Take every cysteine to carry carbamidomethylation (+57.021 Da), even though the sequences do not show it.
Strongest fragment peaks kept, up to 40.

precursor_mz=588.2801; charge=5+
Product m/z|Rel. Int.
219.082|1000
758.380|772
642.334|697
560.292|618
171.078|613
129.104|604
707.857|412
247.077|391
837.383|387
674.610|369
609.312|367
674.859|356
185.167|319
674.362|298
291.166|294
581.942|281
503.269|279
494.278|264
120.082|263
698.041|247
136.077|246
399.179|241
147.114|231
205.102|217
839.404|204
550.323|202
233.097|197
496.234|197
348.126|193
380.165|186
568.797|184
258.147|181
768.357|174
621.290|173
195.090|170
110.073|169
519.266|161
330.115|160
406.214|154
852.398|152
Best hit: GHFGPINSVAFHPDGKSYSSGGEDGYVR
Chance of being right: 90%
Modifications: none; Precursor error: +5.6 ppm; Protein's organism: Homo sapiens; Order not shown by the fragments: G1-H2, F3-G4, N7-H12, P13-S20, G21-D24, G25-R28
Ion assignments: 110.073 is imm. H; 120.082 is imm. F; 136.077 is imm. Y; 195.090 is b2+; 399.179 is b4+; 494.278 is y4+; 496.234 is b5+; 609.312 is b6+; 758.380 is b15-H2O++; 837.383 is y16++; 852.398 is y8+

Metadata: The origin of the sample is Homo sapiens. Peptides were generated by digestion with trypsin. Fragmentation | HCD.